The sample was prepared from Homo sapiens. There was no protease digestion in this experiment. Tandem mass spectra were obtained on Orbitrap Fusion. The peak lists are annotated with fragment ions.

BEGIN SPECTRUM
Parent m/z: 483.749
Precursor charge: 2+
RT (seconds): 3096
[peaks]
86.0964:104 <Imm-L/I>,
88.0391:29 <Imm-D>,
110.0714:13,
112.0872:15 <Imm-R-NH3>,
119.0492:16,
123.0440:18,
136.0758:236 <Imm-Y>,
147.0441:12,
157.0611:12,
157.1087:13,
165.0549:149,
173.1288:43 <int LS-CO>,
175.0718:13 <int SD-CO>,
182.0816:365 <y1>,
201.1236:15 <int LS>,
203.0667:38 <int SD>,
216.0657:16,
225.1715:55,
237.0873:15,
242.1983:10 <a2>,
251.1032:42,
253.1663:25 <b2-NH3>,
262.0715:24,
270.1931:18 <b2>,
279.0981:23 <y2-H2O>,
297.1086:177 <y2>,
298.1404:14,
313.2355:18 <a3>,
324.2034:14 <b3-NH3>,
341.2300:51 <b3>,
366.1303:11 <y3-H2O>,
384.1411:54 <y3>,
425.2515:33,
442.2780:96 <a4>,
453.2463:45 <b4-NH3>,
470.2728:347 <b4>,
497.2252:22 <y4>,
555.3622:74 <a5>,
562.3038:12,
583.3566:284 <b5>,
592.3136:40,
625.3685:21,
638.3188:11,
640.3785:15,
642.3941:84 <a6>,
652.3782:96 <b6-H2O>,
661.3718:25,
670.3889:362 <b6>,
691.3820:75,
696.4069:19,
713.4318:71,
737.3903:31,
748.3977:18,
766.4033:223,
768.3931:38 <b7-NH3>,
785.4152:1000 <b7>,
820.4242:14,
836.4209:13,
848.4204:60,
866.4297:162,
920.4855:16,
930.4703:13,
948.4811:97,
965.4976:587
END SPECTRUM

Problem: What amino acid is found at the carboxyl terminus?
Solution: Tyrosine (Y)

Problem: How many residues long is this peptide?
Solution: 8 residues in total.

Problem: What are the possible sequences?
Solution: RLAELSDY
Conf.: confident, 99%

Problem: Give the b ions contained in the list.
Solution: b2, b3, b4, b5, b6 and b7.